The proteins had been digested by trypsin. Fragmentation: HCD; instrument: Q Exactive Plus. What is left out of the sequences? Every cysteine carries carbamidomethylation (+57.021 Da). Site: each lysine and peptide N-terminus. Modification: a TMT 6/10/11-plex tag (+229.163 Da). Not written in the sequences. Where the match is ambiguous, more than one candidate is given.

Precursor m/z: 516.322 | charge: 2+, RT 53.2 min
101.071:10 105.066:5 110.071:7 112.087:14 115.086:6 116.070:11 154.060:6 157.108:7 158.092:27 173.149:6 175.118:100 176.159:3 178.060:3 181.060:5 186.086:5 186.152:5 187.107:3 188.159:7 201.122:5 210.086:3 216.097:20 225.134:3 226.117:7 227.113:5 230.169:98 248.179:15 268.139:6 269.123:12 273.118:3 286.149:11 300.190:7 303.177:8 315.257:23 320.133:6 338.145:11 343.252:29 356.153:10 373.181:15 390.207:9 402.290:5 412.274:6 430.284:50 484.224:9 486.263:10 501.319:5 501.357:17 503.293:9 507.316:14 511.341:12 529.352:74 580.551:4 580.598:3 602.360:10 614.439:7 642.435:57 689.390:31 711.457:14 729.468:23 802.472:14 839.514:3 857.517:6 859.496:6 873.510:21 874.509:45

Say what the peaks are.
175.118: y1 +R, 303.177: y2 +Q, 390.207: y3 +S, 503.293: y4 +L, 602.360: y5 +V, 689.390: y6 +S, 343.252: b1 +L, 430.284: b2 +S, 529.352: b3 +V, 642.435: b4 +L, 729.468: b5 +S, 857.517: b6 +Q, 157.108: y1-H2O, 158.092: y1-NH3, 286.149: y2-NH3, 373.181: y3-NH3, 486.263: y4-NH3, 412.274: b2-H2O, 511.341: b3-H2O, 711.457: b5-H2O, 839.514: b6-H2O, 315.257: a1, 402.290: a2, 501.357: a3, 614.439: a4, 507.316: p-H2O 2+, 187.107: SV internal, 201.122: LS internal, 216.097: SQ internal, 300.190: SVL internal, 101.071: imm Q, 112.087: imm R-NH3, 230.169: tag ion

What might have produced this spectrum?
{"LSVLSQR": 0.99}